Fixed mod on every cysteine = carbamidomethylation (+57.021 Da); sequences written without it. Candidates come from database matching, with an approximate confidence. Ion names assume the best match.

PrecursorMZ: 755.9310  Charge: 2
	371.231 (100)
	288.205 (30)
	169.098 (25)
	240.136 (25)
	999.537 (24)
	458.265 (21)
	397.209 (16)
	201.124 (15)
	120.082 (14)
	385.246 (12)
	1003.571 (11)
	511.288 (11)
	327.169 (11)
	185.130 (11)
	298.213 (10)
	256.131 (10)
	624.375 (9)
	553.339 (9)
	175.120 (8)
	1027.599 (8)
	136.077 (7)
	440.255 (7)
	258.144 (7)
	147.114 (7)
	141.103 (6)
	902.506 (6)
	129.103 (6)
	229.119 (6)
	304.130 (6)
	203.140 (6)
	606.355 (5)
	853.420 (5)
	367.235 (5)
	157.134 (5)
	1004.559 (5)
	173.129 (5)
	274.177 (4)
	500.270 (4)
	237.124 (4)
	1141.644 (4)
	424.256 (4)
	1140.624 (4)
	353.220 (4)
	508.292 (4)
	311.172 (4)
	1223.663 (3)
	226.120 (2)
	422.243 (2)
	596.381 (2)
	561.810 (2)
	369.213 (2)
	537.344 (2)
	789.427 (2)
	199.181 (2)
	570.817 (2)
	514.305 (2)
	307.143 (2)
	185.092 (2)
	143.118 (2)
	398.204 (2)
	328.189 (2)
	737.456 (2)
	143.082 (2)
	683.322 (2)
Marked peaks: 371.23 = b4+, 288.21 = y2+, 240.14 = b3-H2O+, 201.12 = b2+, 1003.57 = y8+, 175.12 = y1+, 258.14 = b3+, 902.51 = y7+, 229.12 = internal-LD, 173.13 = a2+, 1140.62 = y9+, 353.22 = b4-H2O+, 508.29 = b5+, 1223.66 = b11+, 561.81 = y9-H2O++, 789.43 = y6+, 570.82 = y9++
Leading candidate: SLGLHTLCLLDIR [99%]
Precursor error: +9.1 ppm; Share of listed intensity explained: 42%; Bond coverage: 8 of 12; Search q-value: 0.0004; Precursor neutral mass: 1509.847 Da

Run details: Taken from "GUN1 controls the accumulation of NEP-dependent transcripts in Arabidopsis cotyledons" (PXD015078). The specimen is from Arabidopsis thaliana. The sample: strain: Col-0; genotype: wild type; material: seedlings (cotyledons); treatment: lincomycin; time: 6 days after sowing; extract: soluble protein fraction. The proteins were cleaved with trypsin. Instrument: Q Exactive.